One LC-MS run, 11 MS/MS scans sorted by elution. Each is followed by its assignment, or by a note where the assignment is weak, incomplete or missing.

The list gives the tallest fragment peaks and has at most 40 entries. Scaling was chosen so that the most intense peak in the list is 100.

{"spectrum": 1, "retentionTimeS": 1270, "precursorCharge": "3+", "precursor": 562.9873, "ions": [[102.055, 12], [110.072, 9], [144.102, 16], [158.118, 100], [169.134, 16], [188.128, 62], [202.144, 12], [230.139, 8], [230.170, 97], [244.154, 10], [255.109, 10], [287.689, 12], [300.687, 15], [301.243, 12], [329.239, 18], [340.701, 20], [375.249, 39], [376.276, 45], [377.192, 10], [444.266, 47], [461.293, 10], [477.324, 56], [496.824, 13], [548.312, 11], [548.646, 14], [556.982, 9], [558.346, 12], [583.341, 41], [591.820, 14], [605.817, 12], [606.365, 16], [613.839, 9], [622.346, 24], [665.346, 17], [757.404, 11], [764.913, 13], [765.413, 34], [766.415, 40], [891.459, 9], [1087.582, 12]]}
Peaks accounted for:
  230.170 whole tag
  477.324 y(2)
  444.266 b(2)
  376.276 y(1)
  583.341 b(3)-NH3
  622.346 y(9) 2+
  340.701 b(4)-NH3 2+
  329.239 b(1)
  606.365 y(3)
  300.687 b(3) 2+
  605.817 b(9) 2+
  301.243 a(1)
  1087.582 y(8)
  102.055 Imm-E
  613.839 y(9)-NH3 2+
  891.459 y(6)
  556.982 p-H2O 3+
Peptide candidates:
#1 [TMT6plex]-VDRPVD[Dehydrated]TSETK[TMT6plex]: 60%
#2 [TMT6plex]-VDRPVDTS[Dehydrated]ETK[TMT6plex]: 15%
#3 [TMT6plex]-VDRPVDT[Dehydrated]SETK[TMT6plex]: 10%

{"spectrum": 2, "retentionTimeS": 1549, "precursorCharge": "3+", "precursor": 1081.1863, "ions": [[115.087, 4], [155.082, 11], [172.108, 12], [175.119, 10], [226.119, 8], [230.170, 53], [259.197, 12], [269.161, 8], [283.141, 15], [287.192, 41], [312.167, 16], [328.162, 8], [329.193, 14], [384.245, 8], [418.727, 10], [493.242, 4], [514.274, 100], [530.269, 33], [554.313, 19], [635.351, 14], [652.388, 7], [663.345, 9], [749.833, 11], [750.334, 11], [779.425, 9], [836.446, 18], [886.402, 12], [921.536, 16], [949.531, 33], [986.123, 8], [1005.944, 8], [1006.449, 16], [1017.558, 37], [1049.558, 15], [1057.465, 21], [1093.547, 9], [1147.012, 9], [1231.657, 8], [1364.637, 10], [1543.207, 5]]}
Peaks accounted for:
  514.274 y(5)
  230.170 whole tag
  287.192 b(1)
  949.531 b(8)
  1057.465 y(11)
  554.313 b(4)
  836.446 b(7)
  312.167 y(3)-NH3
  921.536 a(8)
  1006.449 y(21) 2+ M+1
  283.141 internal-GPQ
  329.193 y(3)
  259.197 a(1)
  886.402 y(9)
  155.082 internal-GP
  750.334 y(15) 2+ M+1
  749.833 y(15) 2+
  175.119 y(1)
  1364.637 b(27) 2+
  779.425 b(6)
  1147.012 y(24) 2+
  1231.657 b(11)
  1005.944 y(21) 2+
  384.245 b(2)
  226.119 internal-PQ
  493.242 internal-PP[Oxidation]GPQ
Peptide candidates:
#1 [TMT6plex]-GPP[Oxidation]GPQGLPGQPGTAGEP[Oxidation]GRDGNP[Oxidation]GSDGQPGR: 35%

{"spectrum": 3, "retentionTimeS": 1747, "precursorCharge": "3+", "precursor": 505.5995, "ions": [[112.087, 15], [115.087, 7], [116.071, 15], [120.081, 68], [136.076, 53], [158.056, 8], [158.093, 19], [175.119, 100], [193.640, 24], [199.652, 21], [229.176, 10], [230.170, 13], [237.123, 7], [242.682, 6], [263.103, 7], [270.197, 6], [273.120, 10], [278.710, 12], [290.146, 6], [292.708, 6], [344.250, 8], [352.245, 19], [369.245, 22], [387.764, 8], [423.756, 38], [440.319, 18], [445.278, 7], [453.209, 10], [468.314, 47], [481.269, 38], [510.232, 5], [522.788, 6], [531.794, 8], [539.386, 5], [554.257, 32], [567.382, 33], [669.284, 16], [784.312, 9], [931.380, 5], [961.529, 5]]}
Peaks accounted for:
  175.119 y(1)
  120.081 Imm-F
  136.076 Imm-Y
  468.314 b(2)-NH3
  423.756 b(5) 2+
  481.269 b(6) 2+
  567.382 b(3)-NH3
  554.257 y(4)
  193.640 b(1) 2+
  158.093 y(1)-NH3
  669.284 y(5)
  112.087 Imm-R-NH3
  230.170 whole tag
  273.120 y(2)-NH3
  453.209 y(3)
  784.312 y(6)
  531.794 b(7) 2+
  263.103 internal-FD
  292.708 b(3) 2+
  290.146 y(2)
  522.788 b(7)-H2O 2+
  961.529 b(6)
  931.380 y(7)
Peptide candidates:
#1 [TMT6plex]-RVVFDDTYDR: 99%
Modifications: a TMT 6/10/11-plex tag on the N-terminus
Stretches of unproven order: none

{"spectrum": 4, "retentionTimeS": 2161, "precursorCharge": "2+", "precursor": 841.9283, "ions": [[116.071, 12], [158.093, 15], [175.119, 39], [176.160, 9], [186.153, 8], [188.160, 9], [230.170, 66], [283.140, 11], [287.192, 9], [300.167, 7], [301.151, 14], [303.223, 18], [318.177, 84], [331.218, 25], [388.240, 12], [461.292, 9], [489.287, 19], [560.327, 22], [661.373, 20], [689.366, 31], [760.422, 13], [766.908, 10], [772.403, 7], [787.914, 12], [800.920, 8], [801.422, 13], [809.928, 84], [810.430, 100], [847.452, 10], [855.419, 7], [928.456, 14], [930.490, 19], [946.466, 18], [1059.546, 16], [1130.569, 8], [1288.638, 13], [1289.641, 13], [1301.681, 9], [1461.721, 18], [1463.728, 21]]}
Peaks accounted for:
  810.430 p-CH4SO 2+ M+1
  809.928 p-CH4SO 2+
  318.177 y(2)
  230.170 whole tag
  175.119 y(1)
  689.366 b(5)
  331.218 b(1)
  560.327 b(4)
  661.373 a(5)
  489.287 b(3)
  930.490 y(8)-CH4SO
  946.466 b(8)-CH4SO
  303.223 a(1)
  1059.546 b(9)-CH4SO
  158.093 y(1)-NH3
  301.151 y(2)-NH3
  760.422 y(6)
  1289.641 y(12)-CH4SO M+1
  1288.638 y(12)-CH4SO
  388.240 b(2)
  847.452 y(7)
  461.292 a(3)
  1301.681 b(11)-CH4SO
  1130.569 y(10)-CH4SO
  300.167 y(2)-H2O
  772.403 b(6)-CH4SO
Peptide candidates:
#1 [TMT6plex]-TGTAEM[Oxidation]SSILEE[Methyl]R: 90%
Modifications: a TMT 6/10/11-plex tag on the N-terminus, oxidation on M6 and methylation on E12
Stretches of unproven order: S8-E11

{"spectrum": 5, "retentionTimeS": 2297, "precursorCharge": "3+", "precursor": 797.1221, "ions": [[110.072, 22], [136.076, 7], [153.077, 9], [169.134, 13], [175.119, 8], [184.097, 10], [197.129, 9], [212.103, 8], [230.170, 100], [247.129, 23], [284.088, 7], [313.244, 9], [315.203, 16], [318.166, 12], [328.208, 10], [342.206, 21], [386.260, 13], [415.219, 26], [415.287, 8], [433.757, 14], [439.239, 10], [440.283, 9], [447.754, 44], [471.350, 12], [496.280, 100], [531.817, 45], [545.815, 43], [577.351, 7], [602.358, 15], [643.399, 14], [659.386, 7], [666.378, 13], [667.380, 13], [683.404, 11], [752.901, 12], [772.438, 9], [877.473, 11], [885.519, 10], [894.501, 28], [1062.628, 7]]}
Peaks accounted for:
  496.280 b(7) 2+
  230.170 whole tag
  447.754 b(6) 2+
  545.815 b(8) 2+
  894.501 b(6)
  342.206 b(4) 2+
  602.358 b(9) 2+
  666.378 b(4)-NH3
  169.134 internal-PV-CO
  752.901 b(12) 2+
  877.473 b(6)-NH3
  683.404 b(4)
  439.239 b(6)-NH3 2+
  197.129 internal-PV
  440.283 b(2)-NH3
  212.103 internal-PN
Peptide candidates:
#1 [TMT6plex]-ARPEPNPVIEGDLK[Succinyl]PAK[TMT6plex]: 40%

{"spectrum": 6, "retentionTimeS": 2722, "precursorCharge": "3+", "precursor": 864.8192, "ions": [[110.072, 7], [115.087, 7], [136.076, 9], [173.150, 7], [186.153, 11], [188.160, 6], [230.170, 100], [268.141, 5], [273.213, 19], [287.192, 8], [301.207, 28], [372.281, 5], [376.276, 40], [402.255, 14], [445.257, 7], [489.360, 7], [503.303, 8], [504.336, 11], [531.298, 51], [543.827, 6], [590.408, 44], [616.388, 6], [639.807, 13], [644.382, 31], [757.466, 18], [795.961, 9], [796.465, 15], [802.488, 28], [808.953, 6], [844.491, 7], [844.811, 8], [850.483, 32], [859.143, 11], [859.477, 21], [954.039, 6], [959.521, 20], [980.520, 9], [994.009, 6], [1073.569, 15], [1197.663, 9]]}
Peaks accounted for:
  230.170 whole tag
  531.298 b(3)
  590.408 y(3)
  376.276 y(1)
  644.382 b(4)
  802.488 y(5)
  301.207 b(1)
  859.477 p-NH3 3+ M+1
  959.521 b(7)
  273.213 a(1)
  757.466 b(5)
  1073.569 b(8)
  402.255 b(2)
  859.143 p-NH3 3+
  136.076 Imm-Y
  503.303 a(3)
  287.192 y(3)-NH3 2+
  489.360 y(2)
  844.491 b(6)
  616.388 a(4)
  808.953 y(11)-NH3 2+
Peptide candidates:
#1 [TMT6plex]-ATEILSDNIYRQ[Deamidated]RPDTLK[TMT6plex]: 65%
#2 [TMT6plex]-ATEILSDNIYRQRPDTLK[TMT6plex] at M+1: 20%

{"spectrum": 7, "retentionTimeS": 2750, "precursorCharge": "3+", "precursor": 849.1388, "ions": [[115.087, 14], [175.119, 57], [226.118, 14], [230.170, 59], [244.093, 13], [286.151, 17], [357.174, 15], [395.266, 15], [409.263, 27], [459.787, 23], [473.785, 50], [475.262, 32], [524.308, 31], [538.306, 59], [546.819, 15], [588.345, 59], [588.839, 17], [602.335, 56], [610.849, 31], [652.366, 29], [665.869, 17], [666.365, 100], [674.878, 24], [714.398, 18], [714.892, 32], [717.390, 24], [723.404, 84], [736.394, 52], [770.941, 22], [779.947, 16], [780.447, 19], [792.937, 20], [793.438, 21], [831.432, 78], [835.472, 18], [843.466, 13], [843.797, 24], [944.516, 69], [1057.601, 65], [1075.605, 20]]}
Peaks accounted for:
  831.432 y(7)
  944.516 y(8)
  1057.601 y(9)
  230.170 whole tag
  588.345 y(5)
  538.306 b(5) 2+
  175.119 y(1)
  602.335 b(6) 2+
  736.394 b(8)-NH3 2+
  473.785 b(4) 2+
  475.262 y(4)
  409.263 b(3) 2+
  717.390 y(6)
  843.797 p-NH3 3+ M+1
  793.438 b(9)-NH3 2+ M+1
  792.937 b(9)-NH3 2+
  1075.605 b(5)
  286.151 y(2)-NH3
  357.174 internal-INE
  843.466 p-NH3 3+
  244.093 internal-NE
Peptide candidates:
#1 [TMT6plex]-TK[TMT6plex]EEEQQ[Deamidated]RLINELTAQR: 60%
#2 [TMT6plex]-TK[TMT6plex]EEEQ[Deamidated]QRLINELTAQR: 15%
#3 [TMT6plex]-TK[TMT6plex]EEEQQRLINELTAQR at M+1: 15%

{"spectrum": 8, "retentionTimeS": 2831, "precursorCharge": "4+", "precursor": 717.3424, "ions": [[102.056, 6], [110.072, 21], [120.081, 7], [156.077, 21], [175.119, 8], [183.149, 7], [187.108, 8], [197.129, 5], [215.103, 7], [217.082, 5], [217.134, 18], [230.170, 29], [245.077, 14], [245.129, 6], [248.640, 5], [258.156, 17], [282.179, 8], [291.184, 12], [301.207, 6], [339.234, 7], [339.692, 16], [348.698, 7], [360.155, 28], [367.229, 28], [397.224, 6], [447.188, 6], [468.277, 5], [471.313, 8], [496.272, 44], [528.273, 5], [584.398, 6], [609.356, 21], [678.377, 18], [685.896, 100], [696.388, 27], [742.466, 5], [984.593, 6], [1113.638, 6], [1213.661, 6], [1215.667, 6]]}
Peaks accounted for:
  496.272 b(2)
  230.170 whole tag
  367.229 b(1)
  696.388 b(4)
  110.072 Imm-H
  609.356 b(3)
  678.377 b(4)-H2O
  339.692 b(4)-H2O 2+
  175.119 y(1)
  339.234 a(1)
  348.698 b(4) 2+
  102.056 Imm-E
  397.224 b(5) 2+
  248.640 b(2) 2+
  468.277 a(2)
Peptide candidates:
#1 [TMT6plex]-HEISPGHDGAWN[Deamidated]DSQLQEM[Oxidation]AQLR at M+1: 35%
#2 [TMT6plex]-HEISPGHDGAWNDSQLQ[Deamidated]EM[Oxidation]AQLR at M+1: 10%
#3 [TMT6plex]-HEISPGHDGAWNDSQLQEM[Oxidation]AQ[Deamidated]LR at M+1: 10%
#4 [TMT6plex]-HEISPGHDGAWNDSQ[Deamidated]LQEM[Oxidation]AQLR at M+1: 5%

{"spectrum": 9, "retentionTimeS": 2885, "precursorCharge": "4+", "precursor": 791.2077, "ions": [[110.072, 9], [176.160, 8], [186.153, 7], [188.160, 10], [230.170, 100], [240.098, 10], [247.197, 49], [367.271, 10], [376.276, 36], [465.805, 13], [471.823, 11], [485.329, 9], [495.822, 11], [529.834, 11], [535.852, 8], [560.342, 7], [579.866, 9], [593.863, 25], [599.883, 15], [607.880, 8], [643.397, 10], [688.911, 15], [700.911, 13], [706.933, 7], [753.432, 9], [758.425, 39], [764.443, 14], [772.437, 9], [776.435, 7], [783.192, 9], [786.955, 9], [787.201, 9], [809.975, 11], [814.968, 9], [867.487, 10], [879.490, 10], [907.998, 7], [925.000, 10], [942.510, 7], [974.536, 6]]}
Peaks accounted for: none
Peptide candidates: no reliable match

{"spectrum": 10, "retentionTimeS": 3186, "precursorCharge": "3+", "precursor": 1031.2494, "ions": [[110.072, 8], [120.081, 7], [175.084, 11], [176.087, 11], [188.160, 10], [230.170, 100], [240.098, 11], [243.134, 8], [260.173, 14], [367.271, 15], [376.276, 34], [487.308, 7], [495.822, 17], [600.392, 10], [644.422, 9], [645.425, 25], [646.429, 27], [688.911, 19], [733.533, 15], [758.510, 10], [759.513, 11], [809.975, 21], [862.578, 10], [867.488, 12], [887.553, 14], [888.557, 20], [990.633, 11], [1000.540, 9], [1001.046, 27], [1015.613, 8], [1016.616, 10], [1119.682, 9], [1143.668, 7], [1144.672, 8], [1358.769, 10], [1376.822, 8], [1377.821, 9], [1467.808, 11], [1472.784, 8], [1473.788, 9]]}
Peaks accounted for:
  230.170 whole tag
  376.276 y(1)
  495.822 y(5) 2+
  367.271 y(2) 2+
  733.533 y(2)
  990.633 y(5)
  862.578 y(3)
  1377.821 b(9)-H2O
  110.072 Imm-H
  487.308 y(5)-NH3 2+
Peptide candidates:
#1 [TMT6plex]-AHSN[Deamidated]ILK[TMT6plex]TAM[Oxidation]DNSEIAGEK[TMT6plex]K[TMT6plex] at M+1: 30%
#2 [TMT6plex]-AHSNILK[TMT6plex]TAM[Oxidation]DN[Deamidated]SEIAGEK[TMT6plex]K[TMT6plex] at M+1: 15%

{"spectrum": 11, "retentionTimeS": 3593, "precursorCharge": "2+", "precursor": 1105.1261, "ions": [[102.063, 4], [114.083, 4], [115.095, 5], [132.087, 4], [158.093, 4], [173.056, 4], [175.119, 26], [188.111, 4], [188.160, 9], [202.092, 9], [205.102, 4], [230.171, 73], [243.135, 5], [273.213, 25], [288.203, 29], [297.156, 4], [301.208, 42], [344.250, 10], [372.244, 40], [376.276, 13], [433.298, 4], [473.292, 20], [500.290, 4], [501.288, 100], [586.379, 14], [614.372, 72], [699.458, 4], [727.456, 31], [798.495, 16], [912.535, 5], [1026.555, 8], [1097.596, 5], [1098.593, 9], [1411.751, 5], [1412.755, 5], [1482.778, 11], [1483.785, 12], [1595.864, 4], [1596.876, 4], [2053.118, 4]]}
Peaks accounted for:
  501.288 b(3)
  230.171 whole tag
  614.372 b(4)
  301.208 b(1)
  372.244 b(2)
  727.456 b(5)
  288.203 y(2)
  175.119 y(1)
  273.213 a(1)
  473.292 a(3)
  798.495 b(6)
  586.379 a(4)
  344.250 a(2)
  1026.555 y(10)
  243.135 internal-EL
  1412.755 y(14) M+1
  1097.596 y(11)
  912.535 b(7)
  1411.751 y(14)
  1596.876 y(16) M+1
  158.093 y(1)-NH3
  699.458 a(5)
  1595.864 y(16)
Peptide candidates:
#1 [TMT6plex]-AAELIANSLATAGD[Dehydrated]GLIELR: 30%
#2 [TMT6plex]-AAELIANSLAT[Dehydrated]AGDGLIELR: 5%

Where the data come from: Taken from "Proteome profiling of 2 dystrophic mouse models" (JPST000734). Sample species: Mus musculus. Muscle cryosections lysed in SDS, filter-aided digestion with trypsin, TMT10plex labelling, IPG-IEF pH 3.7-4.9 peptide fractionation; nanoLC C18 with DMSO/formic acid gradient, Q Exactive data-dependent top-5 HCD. The sample: strain: C57BL/6 background; material: tibialis anterior muscle; health: mixed: healthy and Duchenne muscular dystrophy models; time: 80 weeks of age; multiplexed genotypes: wild type, mdx, mdx52 (3 mice each); fraction: IEF fraction 47. The enzyme used for digestion was trypsin. Instrument = Q Exactive; fragmentation = HCD.